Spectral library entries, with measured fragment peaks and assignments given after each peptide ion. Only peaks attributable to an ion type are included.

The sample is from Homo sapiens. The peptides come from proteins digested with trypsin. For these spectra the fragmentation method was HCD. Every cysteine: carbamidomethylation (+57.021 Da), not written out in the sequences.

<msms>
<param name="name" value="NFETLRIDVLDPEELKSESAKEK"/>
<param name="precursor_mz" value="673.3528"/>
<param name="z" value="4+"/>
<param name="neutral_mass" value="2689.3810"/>
<mz_values>1374.717 1277.674 1148.623 1019.573 989.497 972.487 906.490 874.483 856.471 810.435 778.393 767.417 760.387 745.376 691.365 687.859 678.854 639.332 574.814 565.808 562.319 510.291 469.231 458.908 453.748 404.251 391.161 385.219 356.144 276.155 262.119 259.093 258.145 245.092 242.187 234.123 229.119 227.102 201.123 199.107 147.113 130.086 129.102 120.081</mz_values>
<intensity_values>10 7 11 14 7 9 33 8 6 11 46 13 6 10 10 100 17 4 9 8 17 9 7 6 11 8 6 6 32 22 21 6 27 12 7 90 8 21 9 13 13 7 56 32</intensity_values>
<assignment>"y12" "y11" "y10" "y9" "b8" "b8-NH3" "y8" "b7" "b7-H2O" "y21³⁺" "y7" "y20³⁺" "y7-H2O" "y13²⁺" "y6" "y12²⁺" "y12-H2O²⁺" "y11²⁺" "y10²⁺" "y10-H2O²⁺" "y5" "y9²⁺" "int PEEL" "y12³⁺" "y8²⁺" "y3" "b3" "int RID" "int PEE" "y2" "b2" "int EE" "y2-H2O" "b2-NH3" "int LK" "a2" "int ID" "int PE" "int ID-CO" "int PE-CO" "y1" "y1-NH3" "y1-H2O" "F immonium"</assignment>
</msms>
Confidence: 0.99